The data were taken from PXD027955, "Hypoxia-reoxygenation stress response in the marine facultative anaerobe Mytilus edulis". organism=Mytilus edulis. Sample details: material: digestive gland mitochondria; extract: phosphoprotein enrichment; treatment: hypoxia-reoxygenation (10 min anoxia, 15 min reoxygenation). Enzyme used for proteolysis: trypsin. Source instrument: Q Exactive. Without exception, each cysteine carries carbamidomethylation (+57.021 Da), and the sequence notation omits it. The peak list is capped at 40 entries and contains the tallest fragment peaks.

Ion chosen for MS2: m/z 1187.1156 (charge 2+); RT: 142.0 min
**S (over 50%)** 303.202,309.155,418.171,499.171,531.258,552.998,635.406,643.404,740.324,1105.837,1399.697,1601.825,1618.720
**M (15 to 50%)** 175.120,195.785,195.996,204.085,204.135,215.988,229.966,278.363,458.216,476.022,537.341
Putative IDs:
#1 CKEILQEEEELSEIVQLVGK | 90%
Modifications: only the fixed ones
Explained intensity: 32%
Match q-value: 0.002
Taxon: Mytilus edulis
Measured neutral mass: 2372.217 Da
Order not shown by the fragments: C1-E3, L5-Q6, E7-I14, V15-L17, G19-K20
Peak assignments: y2 (204.135) | y3 (303.202) | b3 (418.171) | b4 (531.258) | y6 (643.404) | y14 (1601.825)